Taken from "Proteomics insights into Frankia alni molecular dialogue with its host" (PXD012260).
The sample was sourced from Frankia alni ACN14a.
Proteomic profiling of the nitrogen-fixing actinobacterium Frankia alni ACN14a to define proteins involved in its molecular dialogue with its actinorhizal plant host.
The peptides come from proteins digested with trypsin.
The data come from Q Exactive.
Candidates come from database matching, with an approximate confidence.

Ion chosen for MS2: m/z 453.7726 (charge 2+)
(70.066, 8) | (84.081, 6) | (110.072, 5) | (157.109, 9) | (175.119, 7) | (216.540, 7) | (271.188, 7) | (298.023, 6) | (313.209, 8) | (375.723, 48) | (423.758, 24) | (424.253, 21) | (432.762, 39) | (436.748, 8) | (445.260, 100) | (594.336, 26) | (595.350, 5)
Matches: {"RRPPGAPR": 0.90}
Precursor error: -0.1 ppm; Explained intensity: 62%; Cleavages seen: 3 of 7; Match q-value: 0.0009; Protein match: Transmembrane protein (FRAAL1404, Q0RQW0); Protein's organism: Frankia alni
Annotation: 70.066 = imm P, 157.109 = y(1)-H2O, 175.119 = y(1), 313.209 = b(2), 375.723 = y(7)²⁺, 445.260 = precursor-NH3²⁺, 594.336 = y(6)